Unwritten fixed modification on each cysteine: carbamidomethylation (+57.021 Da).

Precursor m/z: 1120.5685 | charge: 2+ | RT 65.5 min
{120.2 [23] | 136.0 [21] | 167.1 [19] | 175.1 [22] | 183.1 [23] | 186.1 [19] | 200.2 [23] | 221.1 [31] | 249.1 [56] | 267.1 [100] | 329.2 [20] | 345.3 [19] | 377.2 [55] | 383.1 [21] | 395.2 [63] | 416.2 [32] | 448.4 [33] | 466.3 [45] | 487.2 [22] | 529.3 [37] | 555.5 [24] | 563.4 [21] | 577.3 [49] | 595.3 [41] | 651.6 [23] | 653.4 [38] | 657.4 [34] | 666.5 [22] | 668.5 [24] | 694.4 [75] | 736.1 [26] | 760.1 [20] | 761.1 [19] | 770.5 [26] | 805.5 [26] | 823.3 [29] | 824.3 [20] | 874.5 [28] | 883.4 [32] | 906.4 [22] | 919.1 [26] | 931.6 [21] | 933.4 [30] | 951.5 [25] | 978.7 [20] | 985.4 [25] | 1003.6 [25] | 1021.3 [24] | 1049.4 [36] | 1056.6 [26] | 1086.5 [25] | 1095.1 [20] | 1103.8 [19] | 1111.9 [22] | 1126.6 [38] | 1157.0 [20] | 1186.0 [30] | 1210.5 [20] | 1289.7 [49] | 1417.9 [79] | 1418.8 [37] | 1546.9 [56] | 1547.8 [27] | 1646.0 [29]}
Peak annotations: 175.1: y1+, 345.3: y3+, 416.2: y4+, 529.3: y5+, 657.4: y6+, 770.5: y7+, 883.4: y8+, 1126.6: y10+, 1289.7: y11+, 1417.9: y13+, 1546.9: y14+, 1646.0: y15+, 267.1: b2+, 395.2: b3+, 466.3: b4+, 595.3: b5+, 694.4: b6+, 823.3: b7+, 951.5: b9+, 736.1: b13++, 978.7: y18-H2O++, 249.1: b2-H2O+, 377.2: b3-H2O+, 577.3: b5-H2O+, 805.5: b7-H2O+, 933.4: b9-H2O+, 1210.5: b11-H2O+, 666.5: a6+, 1086.5: a10+, 1111.9: precursor-H2O++, 136.0: Y immonium, 824.3: b7+ M+1, 1418.8: y13+ M+1, 1547.8: y14+ M+1
Ranked matches:
1. EHQAEVEGAYNELLQLAAVR [0.99]
Mods: none
Chemical formula: C97H154N28O33
Theoretical neutral mass: 2239.1233 Da
Matched intensity: 64%
Bonds covered: 15 of 19
Precursor neutral mass: 2239.122 Da
Order taken from the database: E1-H2, G8-A9, N11-E12, A18-V19

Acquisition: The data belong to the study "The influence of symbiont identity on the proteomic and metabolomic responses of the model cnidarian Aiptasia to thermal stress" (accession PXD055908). Organism(s): Exaiptasia diaphana. Sample conditions: material: host tissue fraction (symbionts removed). Proteins were digested with trypsin. The measurements used Orbitrap Fusion Lumos as the mass spectrometer and HCD for fragmentation. MS2 resolution: low (0.5 m/z tolerance).